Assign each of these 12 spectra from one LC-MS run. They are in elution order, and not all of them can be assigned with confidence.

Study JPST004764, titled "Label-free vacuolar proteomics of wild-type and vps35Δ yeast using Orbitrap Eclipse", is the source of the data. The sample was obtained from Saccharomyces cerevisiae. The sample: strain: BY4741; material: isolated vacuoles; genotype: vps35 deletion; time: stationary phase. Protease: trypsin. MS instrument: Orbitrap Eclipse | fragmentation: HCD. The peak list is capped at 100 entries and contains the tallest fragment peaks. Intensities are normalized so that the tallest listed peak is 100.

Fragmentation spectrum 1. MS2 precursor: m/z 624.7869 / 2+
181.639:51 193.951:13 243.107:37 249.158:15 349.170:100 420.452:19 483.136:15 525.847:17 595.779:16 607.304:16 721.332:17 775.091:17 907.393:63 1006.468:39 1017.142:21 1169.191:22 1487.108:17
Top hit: NQVGEEETSQK
Probability correct: 90%
Runners-up: nothing close
Elemental formula: C49H81N15O23; Share of listed intensity explained: 32%; Cleavages seen: 3 of 10; Protein match: Signal recognition particle subunit SRP54 (SRP54, P20424); Position in protein: 369-379; Specificity: one end was not made by the enzyme
Fragment assignments: y6 721.332, y8 907.393, y9 1006.468, b2 243.107

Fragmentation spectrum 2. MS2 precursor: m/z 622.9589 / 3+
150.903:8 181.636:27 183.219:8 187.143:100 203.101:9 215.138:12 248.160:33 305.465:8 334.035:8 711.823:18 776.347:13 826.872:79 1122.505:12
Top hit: TLTENDNSK[Carbamidomethyl]QTSQDTK
Probability correct: 35%
Runners-up: nothing close
Fragment assignments: y2 248.160, y12^2+ 711.823, y13^2+ 776.347, y14^2+ 826.872, b2 215.138, a2 187.143

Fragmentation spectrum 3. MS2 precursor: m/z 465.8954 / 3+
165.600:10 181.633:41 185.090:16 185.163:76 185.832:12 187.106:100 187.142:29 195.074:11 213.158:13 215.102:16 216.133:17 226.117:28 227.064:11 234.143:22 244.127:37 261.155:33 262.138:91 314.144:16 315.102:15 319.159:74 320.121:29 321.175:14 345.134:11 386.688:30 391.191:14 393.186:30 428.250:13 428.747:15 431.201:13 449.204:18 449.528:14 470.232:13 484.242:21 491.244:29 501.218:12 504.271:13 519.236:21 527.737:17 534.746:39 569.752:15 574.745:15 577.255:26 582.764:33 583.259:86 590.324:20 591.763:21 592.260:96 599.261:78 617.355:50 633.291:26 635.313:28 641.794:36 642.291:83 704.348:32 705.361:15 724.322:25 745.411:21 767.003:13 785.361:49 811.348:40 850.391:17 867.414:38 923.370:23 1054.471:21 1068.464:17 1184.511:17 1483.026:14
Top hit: IVDSNYK[Carbamidomethyl]EENK
Probability correct: 75%
Runners-up: nothing close
Fragment assignments: y2 261.155, y4 519.236, y5 704.348, y6 867.414, y8^2+ 534.746, y9^2+ 592.260, y10^2+ 641.794, b2 213.158, y2-NH3 244.127, y6-NH3 850.391, y9-H2O^2+ 583.259, a2 185.163

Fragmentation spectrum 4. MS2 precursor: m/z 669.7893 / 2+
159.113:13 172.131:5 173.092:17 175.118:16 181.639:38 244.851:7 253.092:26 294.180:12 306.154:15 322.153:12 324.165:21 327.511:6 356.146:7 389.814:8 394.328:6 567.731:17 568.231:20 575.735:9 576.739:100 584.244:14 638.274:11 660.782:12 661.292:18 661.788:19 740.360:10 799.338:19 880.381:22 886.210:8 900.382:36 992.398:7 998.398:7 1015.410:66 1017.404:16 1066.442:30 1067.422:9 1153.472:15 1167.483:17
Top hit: SVHDTNTMYDR
Probability correct: 99%
Runners-up: nothing close
Elemental formula: C54H83N17O21S; Share of listed intensity explained: 54%; Cleavages seen: 6 of 10; Protein match: SEH-associated protein 4 (SEA4, P38164); Position in protein: 358-368; Specificity: one end was not made by the enzyme
Fragment assignments: y1 175.118, y4 584.244, y6 799.338, y7 900.382, y8 1015.410, y9^2+ 576.739, b3 324.165, y9-H2O^2+ 567.731, y9-NH3^2+ 568.231, b3-H2O 306.154, a2 159.113, precursor-H2O^2+ 660.782, int(HD) 253.092

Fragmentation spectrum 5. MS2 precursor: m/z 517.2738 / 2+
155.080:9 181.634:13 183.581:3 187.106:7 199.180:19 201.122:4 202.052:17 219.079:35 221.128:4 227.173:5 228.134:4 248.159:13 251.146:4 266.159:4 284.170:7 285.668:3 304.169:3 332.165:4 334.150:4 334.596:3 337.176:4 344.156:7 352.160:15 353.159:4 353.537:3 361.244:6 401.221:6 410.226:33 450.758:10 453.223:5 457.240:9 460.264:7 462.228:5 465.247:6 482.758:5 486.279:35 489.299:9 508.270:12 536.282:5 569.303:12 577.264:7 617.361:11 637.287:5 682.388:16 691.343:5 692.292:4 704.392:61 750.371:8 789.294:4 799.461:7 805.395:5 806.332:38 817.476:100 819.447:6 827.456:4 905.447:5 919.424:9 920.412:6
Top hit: DVHLDGIHK
Probability correct: 98%
Runners-up: nothing close
Elemental formula: C45H72N14O14; Share of listed intensity explained: 22%; Cleavages seen: 5 of 8; Protein match: t-SNARE affecting a late Golgi compartment protein 1 (TLG1, Q03322); Position in protein: 139-147; Specificity: one end was not made by the enzyme
Fragment assignments: y2 284.170, y5 569.303, y6 682.388, y7 819.447, y7^2+ 410.226, b3 352.160, b4 465.247, b6 637.287, b7 750.371, y2-H2O 266.159, y7-H2O^2+ 401.221, y8-H2O^2+ 450.758, b3-H2O 334.150, a2 187.106, precursor-H2O^2+ 508.270

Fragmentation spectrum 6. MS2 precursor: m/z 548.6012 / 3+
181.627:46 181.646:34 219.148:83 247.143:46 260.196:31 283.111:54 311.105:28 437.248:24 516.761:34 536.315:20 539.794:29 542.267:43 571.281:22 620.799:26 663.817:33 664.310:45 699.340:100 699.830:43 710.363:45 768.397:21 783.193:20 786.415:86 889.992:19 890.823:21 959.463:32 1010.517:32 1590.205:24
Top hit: VFASNDGGK[Carboxymethyl]SFSEIK
Probability correct: 40%
Runners-up: nothing close
Fragment assignments: y2 260.196, y6 710.363, y9 1010.517, y12^2+ 663.817, y13^2+ 699.340, b2 247.143, a2 219.148

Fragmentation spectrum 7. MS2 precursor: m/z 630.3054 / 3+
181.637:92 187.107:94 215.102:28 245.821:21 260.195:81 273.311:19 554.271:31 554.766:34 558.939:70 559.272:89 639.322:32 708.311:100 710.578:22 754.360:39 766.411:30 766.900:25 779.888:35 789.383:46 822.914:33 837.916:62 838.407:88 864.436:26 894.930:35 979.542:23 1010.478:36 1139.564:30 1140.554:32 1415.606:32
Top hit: DVPANDQQFRDEVDIK
Probability correct: 85%
Runners-up: nothing close
Elemental formula: C80H125N23O30; Share of listed intensity explained: 49%; Cleavages seen: 5 of 15; Protein match: MAP-homologous protein 1 (MHP1, P43638); Position in protein: 1222-1237; Specificity: one end was not made by the enzyme
Fragment assignments: y2 260.195, y10^2+ 639.322, y13^2+ 789.383, y14^2+ 837.916, y14^3+ 558.939, b2 215.102, b12 1415.606, b12^2+ 708.311, a2 187.107, y14^3+ isotope 559.272

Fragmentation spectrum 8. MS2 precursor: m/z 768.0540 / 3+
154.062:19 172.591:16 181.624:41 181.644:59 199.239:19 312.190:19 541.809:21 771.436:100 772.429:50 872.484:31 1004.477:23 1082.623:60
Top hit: TKNESPAFEESPLTPNVSNLK
Probability correct: 60%
Runners-up: nothing close
Fragment assignments: y7 771.436, y8 872.484, y10 1082.623, y10^2+ 541.809, b9 1004.477, int(PLT) 312.190

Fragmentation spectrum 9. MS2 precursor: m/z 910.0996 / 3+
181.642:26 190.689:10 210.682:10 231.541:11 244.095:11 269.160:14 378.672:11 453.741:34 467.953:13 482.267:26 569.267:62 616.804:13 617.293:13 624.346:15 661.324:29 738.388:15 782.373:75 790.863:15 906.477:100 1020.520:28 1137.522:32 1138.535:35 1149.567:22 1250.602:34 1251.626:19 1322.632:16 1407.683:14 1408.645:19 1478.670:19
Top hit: RPIDQGDPSNGLAEEENPANNQLHL
Probability correct: 90%
Runners-up: nothing close
Elemental formula: C113H178N36O43; Share of listed intensity explained: 76%; Cleavages seen: 11 of 24; Protein match: Bromodomain-containing factor 1 (BDF1, P35817); Position in protein: 28-52; Specificity: one end was not made by the enzyme
Fragment assignments: y2 269.160, y5 624.346, y6 738.388, y8 906.477, y8^2+ 453.741, y9 1020.520, y10 1149.567, y13 1478.670, b4 482.267, b7 782.373, b11 1137.522, b11^2+ 569.267, b12 1250.602, b13^2+ 661.324, b12-H2O^2+ 616.804, b12-NH3^2+ 617.293, b11 isotope 1138.535

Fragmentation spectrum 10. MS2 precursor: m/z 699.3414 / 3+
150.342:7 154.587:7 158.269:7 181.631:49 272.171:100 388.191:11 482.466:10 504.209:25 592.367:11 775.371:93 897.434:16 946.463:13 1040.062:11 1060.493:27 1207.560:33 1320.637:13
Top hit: IPPGTNTSEYFLPQYDPR at M+1
Probability correct: 90%
Runners-up: nothing close
Elemental formula: C96H139N23O30; Share of listed intensity explained: 73%; Cleavages seen: 5 of 17; Protein match: Protein kinase-like protein SCY1 (SCY1, P53009); Position in protein: 198-215
Fragment assignments: y2 272.171, y6 775.371, y6^2+ 388.191, b9 897.434, b10 1060.493, b11 1207.560, b12 1320.637, int(PQYD) 504.209

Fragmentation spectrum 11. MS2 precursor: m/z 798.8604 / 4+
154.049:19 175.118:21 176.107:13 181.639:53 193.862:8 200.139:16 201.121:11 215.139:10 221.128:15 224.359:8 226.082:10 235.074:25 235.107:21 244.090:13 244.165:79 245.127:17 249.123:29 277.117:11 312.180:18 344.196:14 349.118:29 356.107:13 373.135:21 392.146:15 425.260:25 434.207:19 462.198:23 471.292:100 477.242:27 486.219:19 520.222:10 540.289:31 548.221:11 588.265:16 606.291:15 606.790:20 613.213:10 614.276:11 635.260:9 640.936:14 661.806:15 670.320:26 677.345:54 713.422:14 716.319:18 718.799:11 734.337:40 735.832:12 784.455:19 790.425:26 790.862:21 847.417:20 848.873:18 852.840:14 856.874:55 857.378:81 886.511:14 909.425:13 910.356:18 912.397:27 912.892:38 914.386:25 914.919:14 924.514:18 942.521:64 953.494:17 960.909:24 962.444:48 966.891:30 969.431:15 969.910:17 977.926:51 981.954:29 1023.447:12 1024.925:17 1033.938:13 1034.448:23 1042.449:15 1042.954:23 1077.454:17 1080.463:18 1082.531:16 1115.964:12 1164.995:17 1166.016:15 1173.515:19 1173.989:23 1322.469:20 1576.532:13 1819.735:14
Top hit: FTIDQEIDFENQDEEQEEYIHDLHR
Probability correct: 90%
Runners-up: nothing close
Elemental formula: C138H198N36O52; Share of listed intensity explained: 48%; Cleavages seen: 19 of 24; Protein match: Chromo domain-containing protein 1 (CHD1, P32657); Position in protein: 564-588
Fragment assignments: y1 175.118, y2 312.180, y3 425.260, y4 540.289, y5 677.345, y6 790.425, y7 953.494, y8 1082.531, y9^2+ 606.291, y10^2+ 670.320, y13^2+ 856.874, y14^3+ 614.276, y15^2+ 977.926, y16^2+ 1042.449, y17^2+ 1115.964, y18^2+ 1173.515, b2 249.123, b4 477.242, b6 734.337, b7 847.417, b8 962.444, y10-NH3^2+ 661.806, y12-NH3^2+ 790.862, y14-NH3^2+ 912.397, y15-NH3^2+ 969.431, y16-NH3^2+ 1033.938, y18-NH3^2+ 1164.995, b3-H2O 344.196, b5-NH3 588.265, b6-H2O 716.319, a2 221.128, int(DQE) 373.135, int(DFE) 392.146, int(IDQE) 486.219, y9^2+ isotope 606.790, y13^2+ isotope 857.378, y14-NH3^2+ isotope 912.892, y16-NH3^2+ isotope 1034.448, y16^2+ isotope 1042.954

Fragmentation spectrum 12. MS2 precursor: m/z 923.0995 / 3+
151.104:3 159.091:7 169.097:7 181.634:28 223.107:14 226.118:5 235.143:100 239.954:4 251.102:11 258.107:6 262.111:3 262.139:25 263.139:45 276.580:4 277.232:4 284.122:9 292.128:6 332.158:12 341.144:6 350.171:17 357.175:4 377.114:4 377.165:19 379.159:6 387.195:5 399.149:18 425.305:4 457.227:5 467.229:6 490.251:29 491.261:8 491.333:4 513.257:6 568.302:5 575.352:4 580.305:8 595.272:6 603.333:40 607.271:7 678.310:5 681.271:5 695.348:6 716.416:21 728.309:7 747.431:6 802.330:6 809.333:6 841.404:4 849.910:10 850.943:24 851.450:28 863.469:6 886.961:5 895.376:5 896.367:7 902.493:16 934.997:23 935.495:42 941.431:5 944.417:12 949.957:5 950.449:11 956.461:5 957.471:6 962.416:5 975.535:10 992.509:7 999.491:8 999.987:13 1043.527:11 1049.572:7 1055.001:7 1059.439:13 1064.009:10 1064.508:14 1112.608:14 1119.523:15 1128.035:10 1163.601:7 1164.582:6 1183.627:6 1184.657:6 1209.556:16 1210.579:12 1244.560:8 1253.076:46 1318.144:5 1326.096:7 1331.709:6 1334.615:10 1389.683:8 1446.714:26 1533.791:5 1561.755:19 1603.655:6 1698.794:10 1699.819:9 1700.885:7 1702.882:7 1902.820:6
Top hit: VYSYQEVAEHN[Deamidated]GPENFWIIIDDK
Probability correct: 99%
Runners-up: nothing close
Elemental formula: C127H179N29O41; Share of listed intensity explained: 60%; Cleavages seen: 19 of 22; Protein match: Cytochrome b5 (CYB5, P40312); Position in protein: 4-26
Fragment assignments: y2 262.139, y3 377.165, y4 490.251, y5 603.333, y6 716.416, y7 902.493, y8 1049.572, y9 1163.601, y11 1389.683, y11^2+ 695.348, y12 1446.714, y13 1561.755, y14 1698.794, y14^2+ 849.910, y16^2+ 949.957, y17^2+ 999.491, y18^2+ 1064.009, y19^2+ 1128.035, y20^2+ 1209.556, y21^2+ 1253.076, y22^2+ 1334.615, b2 263.139, b3 350.171, y14-NH3^2+ 841.404, y16-NH3^2+ 941.431, y18-H2O^2+ 1055.001, y19-NH3^2+ 1119.523, y22-NH3^2+ 1326.096, b3-H2O 332.158, b10-NH3^2+ 595.272, b21-H2O^2+ 1244.560, a2 235.143, int(YS-CO) 223.107, int(YS) 251.102, int(QE) 258.107, int(GPE) 284.122, int(YQ) 292.128, int(PEN) 341.144, int(QEV) 357.175, int(SYQ) 379.159, int(N[Deamidated]GPE) 399.149, int(IIDD) 457.227, immonium W 159.091, y17^2+ isotope 999.987, y18^2+ isotope 1064.508